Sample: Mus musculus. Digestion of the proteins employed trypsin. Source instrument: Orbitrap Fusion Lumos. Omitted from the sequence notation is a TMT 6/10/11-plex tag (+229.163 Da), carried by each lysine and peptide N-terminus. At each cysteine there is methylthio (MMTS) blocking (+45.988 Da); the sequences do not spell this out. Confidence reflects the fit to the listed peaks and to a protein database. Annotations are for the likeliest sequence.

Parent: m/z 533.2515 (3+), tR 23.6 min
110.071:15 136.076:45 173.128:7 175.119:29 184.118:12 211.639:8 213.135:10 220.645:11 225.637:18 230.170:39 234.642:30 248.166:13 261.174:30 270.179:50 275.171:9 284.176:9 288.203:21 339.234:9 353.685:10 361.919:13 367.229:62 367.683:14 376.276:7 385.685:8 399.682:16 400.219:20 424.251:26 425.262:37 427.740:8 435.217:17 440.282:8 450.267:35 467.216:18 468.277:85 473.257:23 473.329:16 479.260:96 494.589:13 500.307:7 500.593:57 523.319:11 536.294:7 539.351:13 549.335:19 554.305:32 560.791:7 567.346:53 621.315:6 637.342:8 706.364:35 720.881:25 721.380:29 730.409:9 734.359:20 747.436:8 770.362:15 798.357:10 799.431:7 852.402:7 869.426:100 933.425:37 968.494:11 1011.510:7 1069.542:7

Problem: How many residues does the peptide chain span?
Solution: Number of residues: 10.

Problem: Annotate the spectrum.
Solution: y1 +R = 175.119, y2 +I = 288.203, y3 +H = 425.262, y3 2+ = 213.135, y4 +E = 554.305, b1 +H = 367.229, b1 2+ = 184.118, b2 +T = 468.277, b2 2+ = 234.642, b3 +V = 567.346, b3 2+ = 284.176, b4 +Y = 730.409, y4-H2O = 536.294, y5-CH4SO = 637.342, y6-H3PO4 = 770.362, y6-H3PO4 2+ = 385.685, y7-H3PO4 = 933.425, y7-H3PO4 2+ = 467.216, b2-H2O = 450.267, b2-H2O 2+ = 225.637, b3-H2O = 549.335, b3-H2O 2+ = 275.171, b5-H3PO4 = 799.431, b5-H3PO4 2+ = 400.219, a1 = 339.234, a2 = 440.282, a3 = 539.351, precursor-H3PO4 3+ = 500.593, immonium H = 110.071, immonium Y = 136.076, whole tag = 230.170

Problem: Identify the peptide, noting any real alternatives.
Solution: {"HTVYS(+79.97)M(+15.99)EHIR": "99%"}